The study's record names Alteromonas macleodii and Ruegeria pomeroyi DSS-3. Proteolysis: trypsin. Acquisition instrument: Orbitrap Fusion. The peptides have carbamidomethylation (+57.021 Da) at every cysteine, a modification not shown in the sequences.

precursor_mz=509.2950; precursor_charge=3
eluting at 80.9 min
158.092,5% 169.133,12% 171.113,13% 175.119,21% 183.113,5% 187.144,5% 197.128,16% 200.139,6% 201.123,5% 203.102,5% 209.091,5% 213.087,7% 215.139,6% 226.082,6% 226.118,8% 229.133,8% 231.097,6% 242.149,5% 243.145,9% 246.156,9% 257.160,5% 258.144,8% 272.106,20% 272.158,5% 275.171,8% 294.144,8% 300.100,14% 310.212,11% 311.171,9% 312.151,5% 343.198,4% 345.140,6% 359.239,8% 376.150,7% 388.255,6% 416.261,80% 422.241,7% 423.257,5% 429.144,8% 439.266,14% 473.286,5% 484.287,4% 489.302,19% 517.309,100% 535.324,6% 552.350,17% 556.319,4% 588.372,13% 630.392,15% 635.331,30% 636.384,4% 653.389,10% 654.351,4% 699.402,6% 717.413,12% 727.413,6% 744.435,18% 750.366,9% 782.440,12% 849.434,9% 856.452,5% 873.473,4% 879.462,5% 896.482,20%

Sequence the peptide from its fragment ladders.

The precursor is at m/z 509.2950, its charge is 3+, and its neutral mass is 1524.863 Da.

Stepping through the y ions from the C-terminus, beginning from water plus a proton (19.018):
y1 175.119: +156.101 = R
y2 246.156: +71.037 = A
y3 359.239: +113.083 = L/I
y4 416.261: +57.022 = G
y5 517.309: +101.048 = T
y6 630.392: +113.083 = L/I
y7 744.435: +114.043 = N
y8 873.473: +129.038 = E
Spacing between the final y ion and MH+: 652.40 = a gap, not read here

In the b series, reading runs from the N-terminus and begins at a proton (1.007):
b2 243.145: +242.138 = tentatively E + L/I, or K + N, order unknown
b4 439.266: +196.121 = tentatively P + V, order unknown
b5 552.350: +113.084 = L/I
b7 782.440: +230.090 = tentatively E + T, or M + V, order unknown
b8 896.482: +114.042 = N

Given the precursor mass, the b ion at 552.350 and the y ion at 873.473 break bonds that are 101.05 apart: T

That gives [gap 242.138][gap 196.121]LTENLTGLAR; these steps do not settle the rest. Mass does not tell L from I, so L stands for either.

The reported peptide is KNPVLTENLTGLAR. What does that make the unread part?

242.138: KN, 242.138 by calculation
196.121: PV, 196.121 by calculation
The peptide's calculated mass is 1524.862 Da.

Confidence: confident, 99%
Fragment matches: 175.119 = y1 | 246.156 = y2 | 359.239 = y3 | 416.261 = y4 | 517.309 = y5 | 630.392 = y6 | 744.435 = y7 | 873.473 = y8 | 243.145 = b2 | 439.266 = b4 | 552.350 = b5 | 782.440 = b7 | 896.482 = b8 | 158.092 = y1-NH3 | 727.413 = y7-NH3 | 856.452 = y8-NH3 | 226.118 = b2-NH3 | 422.241 = b4-NH3 | 535.324 = b5-NH3 | 879.462 = b8-NH3 | 169.133 = int(PV-CO) | 171.113 = int(GL) | 187.144 = int(LT-CO) | 197.128 = int(PV) | 203.102 = int(TE-CO) | 213.087 = int(TE-H2O) | 215.139 = int(LT) | 231.097 = int(TE) | 242.149 = int(GLA) | 272.158 = int(LTG) | 310.212 = int(PVL) | 311.171 = int(NPV) | 343.198 = int(TGLA) | 345.140 = int(TEN)